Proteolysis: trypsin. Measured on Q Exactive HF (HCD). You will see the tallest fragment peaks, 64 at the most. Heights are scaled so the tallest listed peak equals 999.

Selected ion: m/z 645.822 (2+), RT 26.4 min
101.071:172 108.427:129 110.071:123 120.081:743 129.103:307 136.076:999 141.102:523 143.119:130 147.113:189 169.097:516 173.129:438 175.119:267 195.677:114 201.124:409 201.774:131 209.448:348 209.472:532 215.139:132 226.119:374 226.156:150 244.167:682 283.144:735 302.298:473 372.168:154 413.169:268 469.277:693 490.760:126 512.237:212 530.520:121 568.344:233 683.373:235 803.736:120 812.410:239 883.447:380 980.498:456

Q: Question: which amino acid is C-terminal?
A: Lysine (K)

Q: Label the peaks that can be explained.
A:
ion	m/z
y1	147.113
y2	244.167
y4	469.277
y5	568.344
y6	683.373
y7	812.410
y8	883.447
y9	980.498
y9++	490.760
y1-H2O	129.103
y2-H2O	226.156
a2	283.144
int(PA-CO)	141.102
int(PA)	169.097
int(PQ)	226.119
int(PAED)	413.169
int(PAEDV)	512.237
immonium Q	101.071
immonium F	120.081
immonium Y	136.076

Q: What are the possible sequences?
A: FYPAEDVPQPK (near certain, 99%)